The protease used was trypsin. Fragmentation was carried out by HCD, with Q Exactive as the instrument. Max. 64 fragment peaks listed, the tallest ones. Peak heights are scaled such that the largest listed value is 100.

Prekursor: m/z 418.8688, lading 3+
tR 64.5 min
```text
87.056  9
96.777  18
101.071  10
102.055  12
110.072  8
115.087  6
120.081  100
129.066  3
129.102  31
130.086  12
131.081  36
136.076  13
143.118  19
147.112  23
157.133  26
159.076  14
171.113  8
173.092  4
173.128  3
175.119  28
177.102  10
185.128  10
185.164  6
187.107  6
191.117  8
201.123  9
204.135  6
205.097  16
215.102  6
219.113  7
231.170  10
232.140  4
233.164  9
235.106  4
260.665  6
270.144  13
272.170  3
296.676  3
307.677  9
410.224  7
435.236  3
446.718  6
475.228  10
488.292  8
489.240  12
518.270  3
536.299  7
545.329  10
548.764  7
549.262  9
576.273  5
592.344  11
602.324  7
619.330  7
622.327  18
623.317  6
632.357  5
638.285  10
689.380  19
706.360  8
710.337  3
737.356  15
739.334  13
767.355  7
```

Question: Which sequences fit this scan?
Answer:
#1 SAFGGESMANRK, firm

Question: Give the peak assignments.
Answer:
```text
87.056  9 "imm(N)"
96.777  18 "n/a"
101.071  10 "n/a"
102.055  12 "imm(E)"
110.072  8 "n/a"
115.087  6 "n/a"
120.081  100 "imm(F)"
129.066  3 "n/a"
129.102  31 "y1-H2O"
130.086  12 "y1-NH3"
131.081  36 "a2"
136.076  13 "n/a"
143.118  19 "n/a"
147.112  23 "y1"
157.133  26 "n/a"
159.076  14 "b2"
171.113  8 "n/a"
173.092  4 "n/a"
173.128  3 "n/a"
175.119  28 "n/a"
177.102  10 "n/a"
185.128  10 "n/a"
185.164  6 "n/a"
187.107  6 "n/a"
191.117  8 "n/a"
201.123  9 "n/a"
204.135  6 "n/a"
205.097  16 "n/a"
215.102  6 "n/a"
219.113  7 "n/a"
231.170  10 "n/a"
232.140  4 "n/a"
233.164  9 "n/a"
235.106  4 "n/a"
260.665  6 "n/a"
270.144  13 "n/a"
272.170  3 "n/a"
296.676  3 "n/a"
307.677  9 "n/a"
410.224  7 "n/a"
435.236  3 "n/a"
446.718  6 "y8^2+"
475.228  10 "y9^2+"
488.292  8 "y4"
489.240  12 "n/a"
518.270  3 "n/a"
536.299  7 "n/a"
545.329  10 "n/a"
548.764  7 "y10^2+"
549.262  9 "y10^2+ 13C"
576.273  5 "n/a"
592.344  11 "n/a"
602.324  7 "n/a"
619.330  7 "y5"
622.327  18 "n/a"
623.317  6 "n/a"
632.357  5 "n/a"
638.285  10 "n/a"
689.380  19 "n/a"
706.360  8 "y6"
710.337  3 "n/a"
737.356  15 "n/a"
739.334  13 "n/a"
767.355  7 "n/a"
```

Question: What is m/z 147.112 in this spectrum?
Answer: m/z 147.112: y1, the last residue (K), charge 1+.

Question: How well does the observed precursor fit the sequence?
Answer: The computed m/z is 418.8680; the error is therefore +1.8 ppm.